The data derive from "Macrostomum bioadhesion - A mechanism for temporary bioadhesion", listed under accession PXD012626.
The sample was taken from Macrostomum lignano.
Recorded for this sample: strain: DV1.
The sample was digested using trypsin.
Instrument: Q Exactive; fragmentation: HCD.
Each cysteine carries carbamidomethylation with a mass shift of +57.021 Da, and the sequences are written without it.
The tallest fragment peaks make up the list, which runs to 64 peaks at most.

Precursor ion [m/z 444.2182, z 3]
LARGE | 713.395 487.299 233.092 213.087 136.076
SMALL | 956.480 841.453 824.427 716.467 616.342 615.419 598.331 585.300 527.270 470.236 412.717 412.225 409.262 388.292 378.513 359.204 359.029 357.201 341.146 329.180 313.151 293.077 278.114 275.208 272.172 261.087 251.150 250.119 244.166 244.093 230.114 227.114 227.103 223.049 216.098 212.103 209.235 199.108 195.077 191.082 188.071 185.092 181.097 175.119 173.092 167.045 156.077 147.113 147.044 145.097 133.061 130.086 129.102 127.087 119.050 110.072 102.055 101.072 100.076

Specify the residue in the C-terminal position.
K, that is, lysine.

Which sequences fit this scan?
1. YNPDQPESRPK (prob. 99%)

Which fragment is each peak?
147.113 (y1), 244.166 (y2), 487.299 (y4), 616.342 (y5), 713.395 (y6), 357.201 (y6^2), 841.453 (y7), 956.480 (y8), 527.270 (y9^2), 278.114 (b2), 129.102 (y1-H2O), 130.086 (y1-NH3), 598.331 (y5-H2O), 824.427 (y7-NH3), 412.225 (y7-H2O^2), 412.717 (y7-NH3^2), 470.236 (y8-NH3^2), 261.087 (b2-NH3), 250.119 (a2), 185.092 (internal PD-CO), 199.108 (internal PE-CO), 212.103 (internal NP), 213.087 (internal PD), 216.098 (internal DQ-CO), 227.103 (internal PE), 244.093 (internal DQ), 341.146 (internal PDQ), 101.072 (Imm-Q), 102.055 (Imm-E), 136.076 (Imm-Y)

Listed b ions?
b2.

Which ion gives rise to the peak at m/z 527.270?
The peak at m/z 527.270 is y9^2: the last 9 residues (PDQPESRPK), charge 2+.